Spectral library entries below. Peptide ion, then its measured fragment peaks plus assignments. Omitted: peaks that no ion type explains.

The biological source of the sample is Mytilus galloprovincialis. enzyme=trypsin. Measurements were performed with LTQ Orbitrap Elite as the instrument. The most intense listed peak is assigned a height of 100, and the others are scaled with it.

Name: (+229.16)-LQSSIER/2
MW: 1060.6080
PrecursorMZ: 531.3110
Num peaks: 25
101.071 8 imm(Q)
102.055 7 imm(E)
112.087 5 imm(R-NH3)
158.092 12 y1-NH3
175.119 75 y1
230.170 100 intact tag
287.136 16 y2-NH3
304.162 8 y2
315.260 12 a1
343.255 22 b1
400.219 4 y3-NH3
417.248 6 y3
471.313 21 b2
504.279 3 y4
558.345 26 b3
591.310 18 y5
617.382 23 a4
627.367 11 b4-H2O
645.378 86 b4
702.342 7 y6-NH3
719.367 28 y6
730.466 11 a5
740.449 9 b5-H2O
758.463 18 b5
1061.615 17 precursor
Conf.: 0.99

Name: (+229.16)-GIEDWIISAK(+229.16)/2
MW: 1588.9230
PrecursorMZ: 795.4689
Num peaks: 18
159.091 6 imm(W)
230.170 62 intact tag
259.197 7 a1
287.192 18 b1
372.281 19 a2
376.276 19 y1
400.274 13 b2
447.313 12 y2
529.318 10 b3
534.345 42 y3
644.346 100 b4
647.431 31 y4
760.515 17 y5
802.427 31 a5
830.425 84 b5
915.517 11 a6
943.509 53 b6
946.591 13 y6
Conf.: 0.99